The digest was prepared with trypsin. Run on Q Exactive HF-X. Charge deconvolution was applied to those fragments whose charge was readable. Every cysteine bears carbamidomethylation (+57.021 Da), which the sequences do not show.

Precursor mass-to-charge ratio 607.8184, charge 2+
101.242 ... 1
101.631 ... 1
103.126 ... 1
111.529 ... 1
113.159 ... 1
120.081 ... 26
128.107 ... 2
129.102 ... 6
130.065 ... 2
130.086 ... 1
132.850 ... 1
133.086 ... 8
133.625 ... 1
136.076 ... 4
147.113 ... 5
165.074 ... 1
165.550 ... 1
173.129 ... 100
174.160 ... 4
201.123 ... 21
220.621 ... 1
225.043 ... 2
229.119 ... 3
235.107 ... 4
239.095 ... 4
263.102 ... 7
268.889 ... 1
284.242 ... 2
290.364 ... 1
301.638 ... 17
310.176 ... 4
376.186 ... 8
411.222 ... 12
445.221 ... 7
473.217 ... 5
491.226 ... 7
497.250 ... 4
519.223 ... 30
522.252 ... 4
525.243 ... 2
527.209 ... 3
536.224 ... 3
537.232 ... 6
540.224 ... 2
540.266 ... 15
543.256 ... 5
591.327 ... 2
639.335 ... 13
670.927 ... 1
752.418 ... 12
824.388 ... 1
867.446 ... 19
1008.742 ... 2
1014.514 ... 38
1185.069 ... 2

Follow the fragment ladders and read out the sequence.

For precursor m/z 607.8184 and charge 2+: neutral mass 1213.622 Da.

The y ions, taken from the C-terminus, build up from water plus a proton (19.018):
y1 147.113: +128.095 = K
y2 310.176: +163.063 = Y
y3 411.222: +101.046 = T
y4 540.266: +129.044 = E
y5 639.335: +99.069 = V
y6 752.418: +113.083 = L/I
y7 867.446: +115.028 = D
y8 1014.514: +147.068 = F
What is left from the last y ion to MH+: 200.12 = a mass that would fit L/I + S, or T + V

From these steps alone: [200.12 Da]FDLVETYK. I and L are not distinguished.

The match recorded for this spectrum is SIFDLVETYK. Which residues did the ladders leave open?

SI weighs 200.116, for the gap of 200.12.
Calculated mass 1213.623 Da; observed 1213.622 Da.

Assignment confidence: 99%
Annotated peaks: 120.08 imm. F, 129.10 y1-H2O, 130.09 y1-NH3, 136.08 imm. Y, 147.11 y1, 173.13 a2, 201.12 b2, 229.12 DL internal, 235.11 FD-CO internal, 263.10 FD internal, 310.18 y2, 376.19 IFD internal, 411.22 y3, 522.25 y4-H2O, 540.27 y4, 639.34 y5, 752.42 y6, 867.45 y7, 1014.51 y8